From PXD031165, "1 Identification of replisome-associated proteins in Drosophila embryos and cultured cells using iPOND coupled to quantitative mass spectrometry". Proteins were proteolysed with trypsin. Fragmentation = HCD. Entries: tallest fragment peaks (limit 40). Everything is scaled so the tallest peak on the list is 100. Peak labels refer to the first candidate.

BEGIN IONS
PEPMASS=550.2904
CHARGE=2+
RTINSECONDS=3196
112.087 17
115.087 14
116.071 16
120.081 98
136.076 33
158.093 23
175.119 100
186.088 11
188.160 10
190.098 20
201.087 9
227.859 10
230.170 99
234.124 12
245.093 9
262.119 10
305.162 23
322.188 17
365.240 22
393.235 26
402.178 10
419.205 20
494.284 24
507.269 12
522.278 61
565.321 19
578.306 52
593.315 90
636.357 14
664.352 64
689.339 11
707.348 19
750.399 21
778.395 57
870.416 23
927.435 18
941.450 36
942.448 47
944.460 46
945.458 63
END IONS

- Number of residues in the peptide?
  It has 7 residues.

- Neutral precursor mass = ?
  By the relation M = (m/z − 1.00728) × 2, M is 1098.566 Da.

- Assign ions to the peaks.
  y1 +R at 175.119, y2 +F at 322.188, y4 +AN at 507.269, y5 +A at 578.306, y6 +E at 707.348, b1 +[+229.1629]-Y at 393.235, b2 +E at 522.278, b3 +A at 593.315, b4 +A at 664.352, b5 +N at 778.395, y1-17 at 158.093, y2-17 at 305.162, y3-17 at 419.205, y6-18 at 689.339, a1 at 365.240, a2 at 494.284, a3 at 565.321, a4 at 636.357, a5 at 750.399, int AN at 186.088, int EA at 201.087, int NF-28 at 234.124, int NF at 262.119, imm(R-17) at 112.087, imm(F) at 120.081, imm(Y) at 136.076, intact tag at 230.170

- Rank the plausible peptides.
  [+229.1629]-YEAANFR, probability 99%